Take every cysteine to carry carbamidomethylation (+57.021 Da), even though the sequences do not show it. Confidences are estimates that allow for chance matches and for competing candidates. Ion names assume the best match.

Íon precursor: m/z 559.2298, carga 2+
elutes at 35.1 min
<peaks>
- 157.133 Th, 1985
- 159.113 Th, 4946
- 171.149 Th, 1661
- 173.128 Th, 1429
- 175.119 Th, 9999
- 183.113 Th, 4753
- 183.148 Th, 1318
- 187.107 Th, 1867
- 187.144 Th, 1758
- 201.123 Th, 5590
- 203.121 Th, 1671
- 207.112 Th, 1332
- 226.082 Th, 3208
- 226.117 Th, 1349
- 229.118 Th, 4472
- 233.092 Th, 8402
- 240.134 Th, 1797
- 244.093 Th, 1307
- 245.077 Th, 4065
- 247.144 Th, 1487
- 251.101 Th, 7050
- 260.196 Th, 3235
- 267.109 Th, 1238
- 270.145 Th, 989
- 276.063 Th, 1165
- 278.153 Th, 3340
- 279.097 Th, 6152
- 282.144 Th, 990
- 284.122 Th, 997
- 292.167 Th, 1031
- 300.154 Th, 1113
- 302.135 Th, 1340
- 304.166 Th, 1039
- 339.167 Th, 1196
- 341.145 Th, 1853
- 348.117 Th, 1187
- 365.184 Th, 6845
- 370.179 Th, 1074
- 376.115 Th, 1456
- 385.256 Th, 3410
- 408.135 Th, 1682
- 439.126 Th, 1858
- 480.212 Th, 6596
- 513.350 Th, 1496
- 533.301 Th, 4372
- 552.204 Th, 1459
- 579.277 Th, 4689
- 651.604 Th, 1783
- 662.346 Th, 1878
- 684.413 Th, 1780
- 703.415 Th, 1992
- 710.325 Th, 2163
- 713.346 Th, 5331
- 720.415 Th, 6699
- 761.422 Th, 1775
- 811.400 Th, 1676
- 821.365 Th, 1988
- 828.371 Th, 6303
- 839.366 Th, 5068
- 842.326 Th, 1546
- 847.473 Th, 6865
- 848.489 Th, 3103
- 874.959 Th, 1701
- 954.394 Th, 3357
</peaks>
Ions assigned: 278.153 is y2, 365.184 is y3, 480.212 is y4, 579.277 is y5, 710.325 is y6, 839.366 is y7, 954.394 is y8, 279.097 is b2, 408.135 is b3, 821.365 is y7-H2O, 251.101 is a2, 284.122 is int(VDS-H2O), 302.135 is int(VDS), 376.115 is int(DEM)
Candidate sequences:
- YDEMVDSMK: secure, 99%
Modifications: none
Formula: C46H72N10O18S2
Monoisotopic mass: 1116.4467 Da
Precursor error: -1.5 ppm
Share of listed intensity explained: 28%
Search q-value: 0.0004
Residues whose order the peaks leave open: M8-K9

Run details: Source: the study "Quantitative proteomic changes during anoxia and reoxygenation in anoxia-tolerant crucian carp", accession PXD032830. The study asks how the proteome of the anoxia-tolerant crucian carp responds to anoxia and reoxygenation. Brain, heart and liver from fish kept in normoxia, five days of anoxia, or five days of anoxia plus one day of reoxygenation (six fish per group) were analysed by label-free proteomics. The digestion used trypsin. Instrument | Q Exactive.